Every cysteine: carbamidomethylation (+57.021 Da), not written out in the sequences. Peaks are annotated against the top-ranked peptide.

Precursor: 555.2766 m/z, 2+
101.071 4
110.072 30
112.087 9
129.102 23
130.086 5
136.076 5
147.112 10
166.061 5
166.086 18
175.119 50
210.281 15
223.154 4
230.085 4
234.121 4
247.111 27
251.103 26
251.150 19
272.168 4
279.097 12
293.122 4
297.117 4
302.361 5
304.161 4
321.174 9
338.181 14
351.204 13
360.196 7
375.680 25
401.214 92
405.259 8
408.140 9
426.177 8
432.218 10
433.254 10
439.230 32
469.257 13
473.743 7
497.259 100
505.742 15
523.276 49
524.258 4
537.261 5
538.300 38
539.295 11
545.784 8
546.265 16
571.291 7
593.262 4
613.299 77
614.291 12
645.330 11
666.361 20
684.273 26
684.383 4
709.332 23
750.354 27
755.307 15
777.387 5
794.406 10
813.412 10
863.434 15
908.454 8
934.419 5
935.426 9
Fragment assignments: 175.119 is y1 | 304.161 is y2 | 401.214 is y3 | 613.299 is y5 | 750.354 is y6 | 375.680 is y6++ | 863.434 is y7 | 432.218 is y7++ | 505.742 is y8++ | 247.111 is b2 | 360.196 is b3 | 497.259 is b4 | 709.332 is b6 | 935.426 is b8 | 473.743 is y8-CH4SO++ | 433.254 is b4-CH4SO | 469.257 is a4 | 523.276 is prec-CH4SO++ | 546.265 is prec-H2O++ | 223.154 is internal IH-CO | 251.150 is internal IH | 110.072 is imm. H | 112.087 is imm. R-NH3
First choice: VM(ox)IHPDPER - confident, 99%
Modifications: oxidation on M2
Precursor mass error: +4.6 ppm
From protein: Wee1-like protein kinase (WEE1, P30291)
Protein positions: 548-556
Protein's organism: Homo sapiens
Precursor neutral mass: 1108.539 Da

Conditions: The sample was prepared from Homo sapiens. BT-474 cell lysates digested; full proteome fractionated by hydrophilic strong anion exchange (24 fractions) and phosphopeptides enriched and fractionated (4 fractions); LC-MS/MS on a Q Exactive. The sample: material: cultured breast cancer cells. The proteins had been digested by trypsin. The spectra were recorded with HCD fragmentation.